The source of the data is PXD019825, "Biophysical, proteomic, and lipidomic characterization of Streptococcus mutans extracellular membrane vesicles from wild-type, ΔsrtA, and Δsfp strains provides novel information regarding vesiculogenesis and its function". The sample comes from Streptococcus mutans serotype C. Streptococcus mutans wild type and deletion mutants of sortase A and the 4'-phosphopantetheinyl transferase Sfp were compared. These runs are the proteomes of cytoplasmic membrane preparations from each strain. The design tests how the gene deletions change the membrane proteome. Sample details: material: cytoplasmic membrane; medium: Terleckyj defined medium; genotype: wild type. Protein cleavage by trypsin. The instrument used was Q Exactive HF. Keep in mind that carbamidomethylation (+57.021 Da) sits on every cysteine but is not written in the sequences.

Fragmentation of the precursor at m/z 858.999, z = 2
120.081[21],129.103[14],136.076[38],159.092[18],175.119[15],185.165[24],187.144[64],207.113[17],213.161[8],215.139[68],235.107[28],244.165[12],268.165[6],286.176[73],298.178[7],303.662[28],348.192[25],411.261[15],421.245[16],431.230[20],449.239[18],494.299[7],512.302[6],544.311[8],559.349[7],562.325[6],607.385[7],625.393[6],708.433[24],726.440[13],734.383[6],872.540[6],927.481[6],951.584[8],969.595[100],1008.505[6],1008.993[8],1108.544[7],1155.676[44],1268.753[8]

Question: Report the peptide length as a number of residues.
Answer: Residue count: 15.

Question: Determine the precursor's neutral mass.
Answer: First m/z − 1.00728, then × 2: 1715.983 Da.

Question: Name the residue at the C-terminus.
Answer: Lysine, K.

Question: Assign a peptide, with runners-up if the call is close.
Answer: TLAYLWPSLLTLTPK, 0.99

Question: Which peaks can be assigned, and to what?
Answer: y1-H2O at 129.103, immonium Y at 136.076, immonium W at 159.092, a2 at 187.144, internal AY-CO at 207.113, b2 at 215.139, internal AY at 235.107, y2 at 244.165, b3-H2O at 268.165, b3 at 286.176, internal PSL at 298.178, internal LAY at 348.192, internal PSLL at 411.261, a4 at 421.245, b4-H2O at 431.230, b4 at 449.239, b5-H2O at 544.311, y5 at 559.349, b5 at 562.325, internal PSLLTL at 625.393, y8 at 872.540, y9-H2O at 951.584, y9 at 969.595, y10 at 1155.676, y11 at 1268.753

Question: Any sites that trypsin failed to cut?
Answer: Missed cleavages: none.

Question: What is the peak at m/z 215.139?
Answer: The peak at m/z 215.139 is assigned to b2, which represents the first 2 residues (TL), charge 1+.

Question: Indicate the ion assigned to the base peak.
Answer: The peak at m/z 969.595 is the ion y9, which here means the last 9 residues (PSLLTLTPK), charge 1+.